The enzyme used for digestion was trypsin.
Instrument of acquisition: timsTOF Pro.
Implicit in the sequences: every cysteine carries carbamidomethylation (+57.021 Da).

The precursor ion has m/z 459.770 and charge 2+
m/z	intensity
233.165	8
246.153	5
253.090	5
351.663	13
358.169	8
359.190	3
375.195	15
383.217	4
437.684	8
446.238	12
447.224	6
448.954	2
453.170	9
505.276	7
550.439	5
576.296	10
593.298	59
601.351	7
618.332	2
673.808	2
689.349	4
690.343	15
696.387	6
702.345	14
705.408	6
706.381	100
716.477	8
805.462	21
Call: LVLFAAER, firm
PTMs: none
Chemical formula: C43H71N11O11
Intensity explained: 51%
Observed mass: 917.525 Da
What each peak is: {"375.195": "y(3)", "593.298": "y(5)", "706.381": "y(6)", "358.169": "y(3)-NH3", "689.349": "y(6)-NH3"}